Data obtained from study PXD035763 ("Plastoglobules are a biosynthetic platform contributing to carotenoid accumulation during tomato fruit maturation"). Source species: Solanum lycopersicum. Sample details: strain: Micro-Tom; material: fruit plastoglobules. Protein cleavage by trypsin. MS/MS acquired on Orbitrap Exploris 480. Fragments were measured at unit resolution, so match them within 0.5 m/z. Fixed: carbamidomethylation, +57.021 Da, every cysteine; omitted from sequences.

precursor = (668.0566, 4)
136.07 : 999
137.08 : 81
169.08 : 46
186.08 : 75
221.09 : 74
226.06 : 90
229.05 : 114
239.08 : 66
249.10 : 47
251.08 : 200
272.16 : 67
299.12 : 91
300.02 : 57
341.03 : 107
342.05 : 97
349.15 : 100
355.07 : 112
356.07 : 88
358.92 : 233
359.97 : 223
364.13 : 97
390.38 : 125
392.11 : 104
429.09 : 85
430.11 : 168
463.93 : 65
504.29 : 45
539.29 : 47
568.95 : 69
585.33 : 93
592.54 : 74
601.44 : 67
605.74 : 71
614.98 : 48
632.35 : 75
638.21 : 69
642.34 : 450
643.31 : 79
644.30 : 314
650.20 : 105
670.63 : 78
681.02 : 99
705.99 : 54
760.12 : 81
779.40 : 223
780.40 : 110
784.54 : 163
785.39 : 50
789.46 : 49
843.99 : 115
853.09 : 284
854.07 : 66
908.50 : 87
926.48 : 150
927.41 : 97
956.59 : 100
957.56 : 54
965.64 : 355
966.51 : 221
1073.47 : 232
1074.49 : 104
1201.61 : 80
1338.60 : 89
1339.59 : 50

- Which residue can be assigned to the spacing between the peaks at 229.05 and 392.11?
  A gap of 163.06 fits tyrosine (Y), residue mass 163.06.

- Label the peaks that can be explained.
  272.16 (y2), 585.33 (y5), 642.34 (y6), 779.40 (y7), 390.38 (y7^2), 926.48 (y8), 463.93 (y8^2), 1073.47 (y9), 1201.61 (y10), 601.44 (y10^2), 1338.60 (y11), 784.54 (y13^2), 853.09 (y14^2), 568.95 (y14^3), 965.64 (y16^2), 644.30 (y16^3), 705.99 (y18^3), 760.12 (y19^3), 229.05 (b2), 392.11 (b3), 843.99 (y14-H2O^2), 956.59 (y16-H2O^2), 364.13 (a3), 136.07 (imm Y), 643.31 (y6 isotope), 780.40 (y7 isotope), 927.41 (y8 isotope), 1339.59 (y11 isotope)

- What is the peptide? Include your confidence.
  [Acetyl]-ADYYGQPQHTQHQFFHGGQQPR
Reliability: 0.99
Alternative assignments: nothing close

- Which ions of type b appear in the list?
  b2 and b3.

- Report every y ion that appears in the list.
  y2, y5, y6, y7, y8, y9, y10, y11, y13, y14, y16, y18 and y19.